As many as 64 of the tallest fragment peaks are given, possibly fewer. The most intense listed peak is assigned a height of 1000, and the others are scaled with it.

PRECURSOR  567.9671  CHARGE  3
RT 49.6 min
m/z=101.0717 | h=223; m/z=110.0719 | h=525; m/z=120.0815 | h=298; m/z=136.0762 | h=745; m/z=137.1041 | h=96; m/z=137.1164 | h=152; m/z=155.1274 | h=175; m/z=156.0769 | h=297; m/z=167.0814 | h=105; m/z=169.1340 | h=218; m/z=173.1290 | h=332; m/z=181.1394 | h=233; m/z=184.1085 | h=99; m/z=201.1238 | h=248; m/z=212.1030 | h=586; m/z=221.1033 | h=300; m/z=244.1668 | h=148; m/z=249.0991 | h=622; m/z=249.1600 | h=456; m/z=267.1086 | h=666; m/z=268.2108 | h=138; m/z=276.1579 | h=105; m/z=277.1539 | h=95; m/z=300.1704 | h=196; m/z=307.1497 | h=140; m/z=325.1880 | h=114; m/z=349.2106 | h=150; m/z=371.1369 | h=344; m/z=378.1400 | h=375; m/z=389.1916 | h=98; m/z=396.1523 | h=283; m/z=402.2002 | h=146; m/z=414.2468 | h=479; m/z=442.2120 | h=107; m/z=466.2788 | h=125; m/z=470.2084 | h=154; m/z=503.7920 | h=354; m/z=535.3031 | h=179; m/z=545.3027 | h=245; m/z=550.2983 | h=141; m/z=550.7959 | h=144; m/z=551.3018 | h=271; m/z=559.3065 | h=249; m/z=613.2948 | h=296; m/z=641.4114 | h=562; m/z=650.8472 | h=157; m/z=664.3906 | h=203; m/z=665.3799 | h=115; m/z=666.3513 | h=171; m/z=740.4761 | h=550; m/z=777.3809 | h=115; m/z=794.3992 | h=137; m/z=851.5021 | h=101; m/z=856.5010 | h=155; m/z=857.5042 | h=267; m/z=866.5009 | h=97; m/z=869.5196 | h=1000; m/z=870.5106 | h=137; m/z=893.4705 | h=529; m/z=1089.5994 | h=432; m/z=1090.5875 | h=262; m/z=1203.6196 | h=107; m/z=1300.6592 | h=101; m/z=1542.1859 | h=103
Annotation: 155.13 y1; 349.21 y3; 535.30 y5; 666.35 y6; 794.40 y7; 893.47 y8; 1089.60 y10; 545.30 y10++; 1203.62 y11; 650.85 y12++; 201.12 b2; 402.20 b4; 613.29 b6; 137.12 y1-H2O; 777.38 y7-NH3; 389.19 y7-NH3++; 173.13 a2; 101.07 imm(Q); 110.07 imm(H)
First choice: ISSNPNPVVQMSVGHK[Label:13C(6)15N(2)]
ID confidence: very high, 99%
Calculated monoisotopic mass: 1700.8759 Da | Explained intensity: 26% | Bonds covered: 10 of 15 | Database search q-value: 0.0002 | Residues whose order the peaks leave open: I1-S2, S3-N4, P7-V8, S12-V13, G14-H15

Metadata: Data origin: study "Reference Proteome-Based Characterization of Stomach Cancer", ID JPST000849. The sample comes from Homo sapiens. Conditions of this sample: strain: SNU-1; material: cells; health: stomach cancer; fraction: fraction 7. Digestion enzyme: trypsin. Instrument: Q Exactive; fragmentation: HCD.